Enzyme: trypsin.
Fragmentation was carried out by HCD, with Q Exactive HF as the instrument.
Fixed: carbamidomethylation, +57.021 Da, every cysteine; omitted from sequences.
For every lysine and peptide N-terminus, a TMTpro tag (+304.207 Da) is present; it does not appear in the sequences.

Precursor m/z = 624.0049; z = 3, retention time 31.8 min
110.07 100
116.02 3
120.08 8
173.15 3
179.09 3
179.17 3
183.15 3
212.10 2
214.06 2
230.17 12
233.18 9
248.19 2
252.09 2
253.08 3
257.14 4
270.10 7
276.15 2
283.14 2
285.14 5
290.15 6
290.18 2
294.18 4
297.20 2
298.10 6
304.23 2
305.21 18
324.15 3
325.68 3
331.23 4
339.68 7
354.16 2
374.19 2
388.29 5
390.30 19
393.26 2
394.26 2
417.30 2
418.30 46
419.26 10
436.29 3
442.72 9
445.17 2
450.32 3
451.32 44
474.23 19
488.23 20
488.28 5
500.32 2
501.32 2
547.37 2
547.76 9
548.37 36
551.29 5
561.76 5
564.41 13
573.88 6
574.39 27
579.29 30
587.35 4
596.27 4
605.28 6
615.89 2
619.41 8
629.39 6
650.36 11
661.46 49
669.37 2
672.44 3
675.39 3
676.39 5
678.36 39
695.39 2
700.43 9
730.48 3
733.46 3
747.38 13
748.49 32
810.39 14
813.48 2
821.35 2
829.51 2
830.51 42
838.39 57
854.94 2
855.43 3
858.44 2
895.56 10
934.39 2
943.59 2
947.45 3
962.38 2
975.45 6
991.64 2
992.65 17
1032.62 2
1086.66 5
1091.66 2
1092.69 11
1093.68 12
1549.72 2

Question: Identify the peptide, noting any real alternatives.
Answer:
  NCVCHFSPLK [0.99]

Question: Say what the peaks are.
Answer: 110.07 = immonium H, 120.08 = immonium F, 257.14 = HF-CO internal, 270.10 = CH-CO internal, 285.14 = HF internal, 298.10 = CH internal, 305.21 = intact tag, 331.23 = y3^2+, 419.26 = b1, 445.17 = CHF internal, 451.32 = y1, 488.23 = b5^2+, 551.29 = a2, 561.76 = b6^2+, 564.41 = y2, 579.29 = b2, 596.27 = b7-H2O^2+, 605.28 = b7^2+, 650.36 = a3, 661.46 = y3, 678.36 = b3, 730.48 = y4-H2O, 748.49 = y4, 810.39 = a4, 838.39 = b4, 895.56 = y5, 947.45 = a5, 975.45 = b5, 1032.62 = y6

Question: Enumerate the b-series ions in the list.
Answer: b1, b2, b3, b4, b5, b6 and b7.